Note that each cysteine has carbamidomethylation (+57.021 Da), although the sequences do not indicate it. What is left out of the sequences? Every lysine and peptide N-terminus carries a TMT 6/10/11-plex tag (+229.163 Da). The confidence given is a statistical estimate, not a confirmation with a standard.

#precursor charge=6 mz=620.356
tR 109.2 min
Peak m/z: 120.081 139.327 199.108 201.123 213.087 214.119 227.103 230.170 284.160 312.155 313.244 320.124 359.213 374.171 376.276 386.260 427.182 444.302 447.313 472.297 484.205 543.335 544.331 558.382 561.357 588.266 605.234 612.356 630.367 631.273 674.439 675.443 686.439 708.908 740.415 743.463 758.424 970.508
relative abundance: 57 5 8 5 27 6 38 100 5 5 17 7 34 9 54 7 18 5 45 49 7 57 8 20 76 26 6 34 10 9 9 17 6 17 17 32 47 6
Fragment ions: y1 = 376.276; y2 = 447.313; y3 = 561.357; y4 = 674.439; b1 = 359.213; b2 = 472.297; b3 = 543.335; b4 = 630.367; b5 = 758.424; b7 = 970.508; y3-17 = 544.331; b4-18 = 612.356; b5-18 = 740.415; a2 = 444.302; internal PE-28 = 199.108; internal SL = 201.123; internal PD = 213.087; internal VGG = 214.119; internal PE = 227.103; internal PDV = 312.155; internal DGF = 320.124; internal PEF = 374.171; internal PDVD = 427.182; internal PDVDG = 484.205; internal SLK = 558.382; internal PEFVD = 588.266; internal PDVDGF = 631.273; Imm-F = 120.081; intact tag = 230.170
Proposed sequence: ELASQPDVDGFLVGGASLKPEFVDIINAK (good, 90%)
Bond coverage: 10 of 28
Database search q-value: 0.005
Protein's organism: Mus musculus
Measured neutral mass: 3716.092 Da
Residues whose order the peaks leave open: P6-D7, V8-I25

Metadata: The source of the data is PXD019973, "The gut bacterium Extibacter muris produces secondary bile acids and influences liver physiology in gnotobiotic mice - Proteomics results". This sample is of Mus musculus origin. Sample conditions: material: liver. The sample was digested using trypsin. Acquisition was done on Q Exactive HF.